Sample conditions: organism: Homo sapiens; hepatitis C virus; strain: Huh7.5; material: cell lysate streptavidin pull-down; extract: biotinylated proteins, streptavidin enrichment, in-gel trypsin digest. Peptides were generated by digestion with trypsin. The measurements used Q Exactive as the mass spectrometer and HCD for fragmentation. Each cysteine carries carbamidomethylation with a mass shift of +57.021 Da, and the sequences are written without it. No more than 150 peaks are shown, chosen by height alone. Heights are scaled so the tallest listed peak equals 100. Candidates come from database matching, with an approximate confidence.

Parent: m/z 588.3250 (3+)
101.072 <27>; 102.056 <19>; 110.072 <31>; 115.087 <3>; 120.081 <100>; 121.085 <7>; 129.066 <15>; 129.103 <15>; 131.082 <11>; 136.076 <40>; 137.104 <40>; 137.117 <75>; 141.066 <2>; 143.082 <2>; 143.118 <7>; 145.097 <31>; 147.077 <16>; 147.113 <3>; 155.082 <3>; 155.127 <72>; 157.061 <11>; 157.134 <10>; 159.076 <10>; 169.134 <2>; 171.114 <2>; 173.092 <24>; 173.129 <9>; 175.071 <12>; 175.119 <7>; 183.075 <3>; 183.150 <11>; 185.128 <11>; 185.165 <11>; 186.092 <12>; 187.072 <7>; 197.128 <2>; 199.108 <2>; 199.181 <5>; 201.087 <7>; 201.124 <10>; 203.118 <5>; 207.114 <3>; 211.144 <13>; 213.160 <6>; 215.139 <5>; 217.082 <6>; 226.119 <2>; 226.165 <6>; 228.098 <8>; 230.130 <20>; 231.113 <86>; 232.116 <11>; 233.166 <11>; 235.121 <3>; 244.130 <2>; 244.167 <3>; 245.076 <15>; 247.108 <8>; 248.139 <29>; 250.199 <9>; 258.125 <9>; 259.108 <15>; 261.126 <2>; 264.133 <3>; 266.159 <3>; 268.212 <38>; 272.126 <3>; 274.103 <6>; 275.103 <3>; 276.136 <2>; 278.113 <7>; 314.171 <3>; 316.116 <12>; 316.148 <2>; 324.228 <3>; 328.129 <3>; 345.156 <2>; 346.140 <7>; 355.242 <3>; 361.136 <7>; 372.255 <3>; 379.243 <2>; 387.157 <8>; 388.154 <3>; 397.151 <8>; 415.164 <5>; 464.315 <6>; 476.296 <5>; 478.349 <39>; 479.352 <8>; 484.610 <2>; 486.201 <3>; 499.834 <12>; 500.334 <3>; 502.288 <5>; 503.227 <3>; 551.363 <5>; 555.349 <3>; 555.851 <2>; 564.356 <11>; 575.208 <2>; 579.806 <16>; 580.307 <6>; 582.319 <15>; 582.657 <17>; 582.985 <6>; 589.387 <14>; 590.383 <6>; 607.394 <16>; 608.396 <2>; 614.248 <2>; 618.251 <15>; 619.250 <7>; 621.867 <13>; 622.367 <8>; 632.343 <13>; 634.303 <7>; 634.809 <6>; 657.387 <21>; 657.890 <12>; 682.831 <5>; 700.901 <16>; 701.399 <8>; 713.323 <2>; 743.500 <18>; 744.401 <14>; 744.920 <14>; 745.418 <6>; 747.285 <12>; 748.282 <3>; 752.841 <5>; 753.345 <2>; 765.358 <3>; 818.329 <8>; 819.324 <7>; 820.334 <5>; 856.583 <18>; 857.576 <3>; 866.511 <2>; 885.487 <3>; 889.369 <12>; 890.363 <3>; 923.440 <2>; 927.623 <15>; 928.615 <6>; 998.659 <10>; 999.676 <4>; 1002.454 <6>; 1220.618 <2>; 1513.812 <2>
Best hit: QFSSADEAALK(+8.01)EPIIK(+8.01)
Probability correct: 99%
Mass error: +2.7 ppm
Bond coverage: 13 of 15
Neutral mass: 1761.953 Da
Stretches of unproven order: Q1-F2, P13-I14
Ion assignments:
155.127	y1
268.212	y2
478.349	y4
607.394	y5
743.500	y6
372.255	y6²⁺
856.583	y7
927.623	y8
464.315	y8²⁺
998.659	y9
499.834	y9²⁺
564.356	y10²⁺
621.867	y11²⁺
657.387	y12²⁺
700.901	y13²⁺
276.136	b2
137.117	y1-H2O
250.199	y2-H2O
555.349	y10-H2O²⁺
258.125	b2-H2O
259.108	b2-NH3
345.156	b3-H2O
346.140	b3-NH3
503.227	b5-H2O
618.251	b6-H2O
818.329	b8-H2O
889.369	b9-H2O
1002.454	b10-H2O
634.303	b12-H2O²⁺
682.831	b13-H2O²⁺
101.072	a1
248.139	a2
582.319	prec-H2O³⁺
115.087	int AA-CO
131.082	int SA-CO
141.066	int SA-H2O
143.082	int AA
147.077	int SS-CO
157.061	int SS-H2O
157.134	int AL-CO
159.076	int SA
173.092	int EA-CO
175.071	int SS
183.075	int EA-H2O
183.150	int PI-CO
185.128	int AL
187.072	int AD
201.087	int EA
211.144	int PI
217.082	int DE-CO
245.076	int DE
266.159	int K(+8.01)E
272.126	int EAA
274.103	int SAD
316.116	int ADE
324.228	int PII
361.136	int SSAD
379.243	int LK(+8.01)E
476.296	int LK(+8.01)EP
102.056	imm(E)
120.081	imm(F)
121.085	imm(F) iso1
479.352	y4 iso1
500.334	y9²⁺ iso1
555.851	y10-H2O²⁺ iso1
582.657	prec-H2O³⁺ iso1
608.396	y5 iso1
619.250	b6-H2O iso1
622.367	y11²⁺ iso1
634.809	b12-H2O²⁺ iso1
657.890	y12²⁺ iso1
701.399	y13²⁺ iso1